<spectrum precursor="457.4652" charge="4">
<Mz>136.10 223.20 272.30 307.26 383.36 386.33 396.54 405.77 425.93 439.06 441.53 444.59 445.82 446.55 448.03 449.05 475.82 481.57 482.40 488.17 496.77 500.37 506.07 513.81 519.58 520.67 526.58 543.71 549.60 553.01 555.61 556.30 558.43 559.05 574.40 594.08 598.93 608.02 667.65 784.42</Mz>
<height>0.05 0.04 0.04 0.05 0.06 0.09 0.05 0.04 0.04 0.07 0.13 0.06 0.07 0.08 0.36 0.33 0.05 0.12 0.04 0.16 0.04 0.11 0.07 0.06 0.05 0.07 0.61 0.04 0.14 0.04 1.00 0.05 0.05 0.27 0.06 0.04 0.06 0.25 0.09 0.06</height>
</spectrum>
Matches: {"YSDKWHEMHLNNPR": "99%"}
Modifications: none
Elemental formula: C80H115N25O23S
Error: -0.1 ppm
Matched intensity: 56%
Bonds covered: 10 of 13
Residues the ladder does not order: H6-E7, M8-H9, P13-R14
Fragment annotation: y13+++ at 555.61; y12+++ at 526.58; b9++ at 608.02; y11+++ at 488.17; y13-H2O+++ or y13-NH3+++ at 549.60; y7++ at 441.53; b11+++ at 481.57; y4 at 500.37; y10++ at 667.65; y3 at 386.33; y9++ at 574.40; y5++ at 307.26; a2 at 223.20; y2 at 272.30

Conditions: The study's record names Bathymodiolus thermophilus and Bathymodiolus azoricus. Experimental condition: material: gill tissue. The protease used was trypsin. Fragment masses are of low resolution, good to about 0.5 m/z.